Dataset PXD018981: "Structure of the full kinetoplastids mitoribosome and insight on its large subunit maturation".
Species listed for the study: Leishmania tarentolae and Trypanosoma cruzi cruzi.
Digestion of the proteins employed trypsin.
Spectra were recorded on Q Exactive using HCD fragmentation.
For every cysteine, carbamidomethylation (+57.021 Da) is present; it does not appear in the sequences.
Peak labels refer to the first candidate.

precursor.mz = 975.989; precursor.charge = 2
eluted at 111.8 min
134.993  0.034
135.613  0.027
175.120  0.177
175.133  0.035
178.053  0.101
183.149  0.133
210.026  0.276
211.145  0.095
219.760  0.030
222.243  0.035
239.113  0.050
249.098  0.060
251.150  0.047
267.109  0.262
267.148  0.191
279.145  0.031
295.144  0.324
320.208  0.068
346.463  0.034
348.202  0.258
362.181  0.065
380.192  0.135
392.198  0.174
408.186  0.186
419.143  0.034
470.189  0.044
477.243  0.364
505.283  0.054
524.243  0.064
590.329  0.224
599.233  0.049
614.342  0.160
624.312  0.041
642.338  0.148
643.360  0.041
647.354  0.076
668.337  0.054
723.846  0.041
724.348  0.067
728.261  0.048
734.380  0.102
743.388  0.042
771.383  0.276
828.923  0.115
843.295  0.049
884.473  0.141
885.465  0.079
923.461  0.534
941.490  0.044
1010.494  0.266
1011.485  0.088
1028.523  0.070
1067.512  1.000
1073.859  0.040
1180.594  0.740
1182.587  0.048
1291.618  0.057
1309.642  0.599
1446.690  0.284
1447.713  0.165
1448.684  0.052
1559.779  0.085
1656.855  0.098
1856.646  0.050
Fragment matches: 175.120 y1; 668.337 y6; 923.461 y9; 1010.494 y10; 1067.512 y11; 1180.594 y12; 1309.642 y13; 1446.690 y14; 723.846 y14++; 1559.779 y15; 1656.855 y16; 828.923 y16++; 295.144 b2; 392.198 b3; 505.283 b4; 642.338 b5; 771.383 b6; 884.473 b7; 941.490 b8; 1028.523 b9; 477.243 y4-NH3; 1291.618 y13-H2O; 267.148 a2; 614.342 a5; 743.388 a6; 183.149 internal PL-CO; 211.145 internal PL; 239.113 internal HE-CO; 249.098 internal HE-H2O; 251.150 internal LH; 267.109 internal HE; 348.202 internal PLH; 362.181 internal LHE-H2O; 380.192 internal LHE; 590.329 internal PLHEI; 647.354 internal PLHEIG; 724.348 y14++ isotope
Call: FFPLHEIGSPSASSATFR
ID confidence: very high
Formula: C90H131N23O26
Monoisotopic mass: 1949.9636 Da
Share of listed intensity explained: 80%
Species: Leishmania tarentolae
Measured neutral mass: 1949.963 Da
Order not fixed by the main ion series: P10-A12, S13-F17